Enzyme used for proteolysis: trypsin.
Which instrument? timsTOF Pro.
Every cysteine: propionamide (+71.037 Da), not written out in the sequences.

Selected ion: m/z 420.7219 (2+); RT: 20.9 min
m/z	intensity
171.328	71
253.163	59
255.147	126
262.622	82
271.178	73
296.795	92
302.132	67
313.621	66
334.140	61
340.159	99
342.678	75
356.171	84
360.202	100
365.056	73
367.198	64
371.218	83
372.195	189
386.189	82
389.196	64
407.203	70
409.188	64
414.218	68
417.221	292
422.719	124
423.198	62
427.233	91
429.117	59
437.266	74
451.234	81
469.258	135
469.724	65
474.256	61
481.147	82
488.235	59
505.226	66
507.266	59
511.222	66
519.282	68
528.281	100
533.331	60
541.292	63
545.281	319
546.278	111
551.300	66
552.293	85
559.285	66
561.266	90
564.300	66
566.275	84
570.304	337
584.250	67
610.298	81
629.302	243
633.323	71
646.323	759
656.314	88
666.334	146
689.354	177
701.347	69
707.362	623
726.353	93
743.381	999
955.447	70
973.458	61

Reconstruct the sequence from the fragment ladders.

The precursor, m/z 420.7219 with charge state 2+, has neutral mass 839.429 Da.

The y series goes from the C-terminus, and its starting value is water plus a proton (19.018):
y? 360.202: +341.184 = a gap that this step does not resolve
y? 417.221: +57.019 = G
y? 545.281: +128.060 = Q
y? 646.323: +101.042 = T
y? 743.381: +97.058 = P
Subtracting the last y ion from MH+: 97.06 = P

Reading, N- to C-terminus: PPTQG<gap 341.184> (unresolved stretches are given as masses).

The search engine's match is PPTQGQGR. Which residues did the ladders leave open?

The gap of 341.184 is QGR, calculated 341.181.
Peptide mass: 839.425 Da (calculated).

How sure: near certain, 99%
Peak assignments: y7 = 743.381, y6 = 646.323, y5 = 545.281, y4 = 417.221, y6-17 = 629.302, y7^2 = 372.195, b7 = 666.334, y3 = 360.202, y7-17 = 726.353